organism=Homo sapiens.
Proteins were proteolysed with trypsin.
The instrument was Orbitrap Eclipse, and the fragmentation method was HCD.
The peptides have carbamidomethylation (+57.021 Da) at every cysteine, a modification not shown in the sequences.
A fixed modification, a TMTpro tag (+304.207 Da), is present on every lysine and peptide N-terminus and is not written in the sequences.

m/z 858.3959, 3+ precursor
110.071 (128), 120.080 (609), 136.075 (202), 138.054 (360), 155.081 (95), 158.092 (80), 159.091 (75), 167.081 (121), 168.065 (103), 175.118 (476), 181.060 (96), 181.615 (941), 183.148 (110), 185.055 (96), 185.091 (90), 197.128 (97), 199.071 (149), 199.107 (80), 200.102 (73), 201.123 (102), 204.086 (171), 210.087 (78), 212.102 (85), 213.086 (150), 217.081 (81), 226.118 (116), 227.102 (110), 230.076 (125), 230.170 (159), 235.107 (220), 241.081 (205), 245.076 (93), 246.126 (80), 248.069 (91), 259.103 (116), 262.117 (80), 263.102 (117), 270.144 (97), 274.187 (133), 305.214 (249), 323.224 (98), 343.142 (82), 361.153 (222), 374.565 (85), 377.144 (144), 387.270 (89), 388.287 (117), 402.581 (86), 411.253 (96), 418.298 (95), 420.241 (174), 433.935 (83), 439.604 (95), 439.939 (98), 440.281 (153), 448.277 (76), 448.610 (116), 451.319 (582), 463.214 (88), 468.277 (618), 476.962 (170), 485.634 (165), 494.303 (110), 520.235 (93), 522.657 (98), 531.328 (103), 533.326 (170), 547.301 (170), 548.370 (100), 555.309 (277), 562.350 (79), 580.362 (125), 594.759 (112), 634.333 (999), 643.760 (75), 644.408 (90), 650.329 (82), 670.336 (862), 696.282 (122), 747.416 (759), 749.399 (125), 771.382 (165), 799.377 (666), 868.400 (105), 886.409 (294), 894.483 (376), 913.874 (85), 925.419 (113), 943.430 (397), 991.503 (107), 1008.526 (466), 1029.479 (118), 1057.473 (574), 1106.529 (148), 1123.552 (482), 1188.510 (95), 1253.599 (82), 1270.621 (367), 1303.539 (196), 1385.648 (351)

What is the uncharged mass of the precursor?
Subtract 1.00728 from the m/z and multiply the result by 3: 2572.166 Da.

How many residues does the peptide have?
19 amino acid residues.

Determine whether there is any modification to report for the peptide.
The answer is no.

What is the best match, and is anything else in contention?
YSDESGNMDFDNFISCLVR 90%

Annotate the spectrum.
| m/z | ion |
|---|---|
| 175.12 | y1 |
| 274.19 | y2 |
| 387.27 | y3 |
| 547.30 | y4 |
| 634.33 | y5 |
| 747.42 | y6 |
| 894.48 | y7 |
| 1008.53 | y8 |
| 1123.55 | y9 |
| 1270.62 | y10 |
| 1385.65 | y11 |
| 468.28 | b1 |
| 555.31 | b2 |
| 670.34 | b3 |
| 799.38 | b4 |
| 886.41 | b5 |
| 943.43 | b6 |
| 1057.47 | b7 |
| 1188.51 | b8 |
| 1303.54 | b9 |
| 158.09 | y1-NH3 |
| 991.50 | y8-NH3 |
| 1106.53 | y9-NH3 |
| 1253.60 | y10-NH3 |
| 868.40 | b5-H2O |
| 925.42 | b6-H2O |
| 440.28 | a1 |
| 771.38 | a4 |
| 1029.48 | a7 |
| 199.07 | int(ES-H2O) |
| 201.12 | int(IS) |
| 217.08 | int(ES) |
| 230.08 | int(DN) |
| 235.11 | int(DF-CO) |
| 245.08 | int(DE) |
| 248.07 | int(SC) |
| 259.10 | int(SGN) |
| 262.12 | int(NF) |
| 263.10 | int(DF) |
| 343.14 | int(ISC-H2O) |
| 361.15 | int(ISC) |
| 377.14 | int(FDN) |
| 120.08 | imm(F) |
| 136.08 | imm(Y) |
| 305.21 | whole tag |

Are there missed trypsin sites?
Zero.

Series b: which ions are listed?
b1, b2, b3, b4, b5, b6, b7, b8 and b9.